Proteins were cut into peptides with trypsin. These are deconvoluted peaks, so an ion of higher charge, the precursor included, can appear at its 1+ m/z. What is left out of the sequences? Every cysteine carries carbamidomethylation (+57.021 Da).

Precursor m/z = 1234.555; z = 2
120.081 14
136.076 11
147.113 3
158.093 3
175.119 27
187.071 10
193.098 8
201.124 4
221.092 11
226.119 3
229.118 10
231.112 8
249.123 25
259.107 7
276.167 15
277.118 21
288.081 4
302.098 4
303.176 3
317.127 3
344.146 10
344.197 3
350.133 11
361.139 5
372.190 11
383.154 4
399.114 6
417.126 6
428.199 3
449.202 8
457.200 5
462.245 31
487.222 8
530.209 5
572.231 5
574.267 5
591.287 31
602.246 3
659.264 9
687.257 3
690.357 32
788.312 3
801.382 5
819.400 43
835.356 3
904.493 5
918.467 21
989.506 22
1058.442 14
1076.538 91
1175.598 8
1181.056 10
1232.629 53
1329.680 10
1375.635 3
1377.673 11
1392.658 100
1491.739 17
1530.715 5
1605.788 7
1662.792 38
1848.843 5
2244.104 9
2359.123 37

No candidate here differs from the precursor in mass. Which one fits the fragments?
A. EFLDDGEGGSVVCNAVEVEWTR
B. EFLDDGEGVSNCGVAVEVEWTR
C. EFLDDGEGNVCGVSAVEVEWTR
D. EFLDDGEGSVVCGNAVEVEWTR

Option: C; peptide: EFLDDGEGNVCGVSAVEVEWTR.

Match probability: 0.99
Fragment annotation:
1392.658: y12+
1076.538: y9+
1232.629: y11+
819.400: y6+
1662.792: y15+
690.357: y5+
591.287: y4+
462.245: y3+
175.119: y1+
249.123: a2+
989.506: y8+
918.467: y7+
277.118: b2+
1491.739: y13+
276.167: y2+
1058.442: b10-H2O+
120.081: immonium F
372.190: b3-H2O+
229.118: internal LD
187.071: internal GE
344.146: internal LDD
659.264: b6-H2O+
1175.598: y10+
487.222: b4-H2O+
259.107: b2-H2O+
417.126: internal DDGE
574.267: y4-NH3+
1848.843: y17+
801.382: y6-H2O+
302.098: internal DGE
288.081: internal DDG
201.124: internal LD-CO
158.093: y1-NH3+
1375.635: y12-NH3+
602.246: b5-H2O+
788.312: b7-H2O+
317.127: internal VCG